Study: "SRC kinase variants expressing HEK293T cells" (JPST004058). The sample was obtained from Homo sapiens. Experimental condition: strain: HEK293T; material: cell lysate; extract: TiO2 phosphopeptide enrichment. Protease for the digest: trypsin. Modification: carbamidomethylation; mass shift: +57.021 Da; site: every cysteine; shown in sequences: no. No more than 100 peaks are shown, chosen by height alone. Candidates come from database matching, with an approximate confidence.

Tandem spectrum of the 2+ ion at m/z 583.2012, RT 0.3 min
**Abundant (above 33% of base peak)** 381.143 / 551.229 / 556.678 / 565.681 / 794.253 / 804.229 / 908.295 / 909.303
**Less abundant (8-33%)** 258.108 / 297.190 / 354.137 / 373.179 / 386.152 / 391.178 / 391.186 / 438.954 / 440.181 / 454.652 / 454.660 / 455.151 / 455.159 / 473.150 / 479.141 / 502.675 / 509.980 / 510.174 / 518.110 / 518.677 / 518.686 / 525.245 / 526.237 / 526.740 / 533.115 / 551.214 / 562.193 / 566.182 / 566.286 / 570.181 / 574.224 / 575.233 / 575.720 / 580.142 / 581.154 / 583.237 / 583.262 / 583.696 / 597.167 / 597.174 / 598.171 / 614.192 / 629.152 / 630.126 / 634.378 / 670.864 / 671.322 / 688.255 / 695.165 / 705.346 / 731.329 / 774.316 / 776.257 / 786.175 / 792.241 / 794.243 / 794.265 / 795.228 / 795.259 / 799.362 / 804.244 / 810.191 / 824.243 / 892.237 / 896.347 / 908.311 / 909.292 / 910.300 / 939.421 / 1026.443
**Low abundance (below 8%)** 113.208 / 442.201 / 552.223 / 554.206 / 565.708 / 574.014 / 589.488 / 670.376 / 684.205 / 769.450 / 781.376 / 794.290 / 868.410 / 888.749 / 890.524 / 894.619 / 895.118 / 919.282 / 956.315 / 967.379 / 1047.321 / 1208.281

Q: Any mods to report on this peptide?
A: Yes. What should be reported: phosphorylation on Y4.

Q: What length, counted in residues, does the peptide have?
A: Residues: 8.

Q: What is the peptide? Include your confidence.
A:
  EQNY[Phospho]CESR (99%)

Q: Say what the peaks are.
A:
ion	m/z
y4	551.229
y6	908.295
y5	794.253
y6 isotope	909.303
y6 isotope	909.292
b2	258.108
y7++	518.677
y3-H2O	373.179
y6++	454.652
b3-H2O	354.137
b4-H2O	597.174
internal NY[Phospho]C	518.110
y6 2nd isotope	910.300

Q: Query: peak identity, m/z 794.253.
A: The signal at m/z 794.253 corresponds to y5, namely the last 5 residues (YCESR), charge 1+.

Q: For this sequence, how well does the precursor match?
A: -2.4 ppm, based on a calculated m/z of 583.2026.

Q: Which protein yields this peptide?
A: Golgi to ER traffic protein 4 homolog (GET4, Q7L5D6), residues 156 to 163.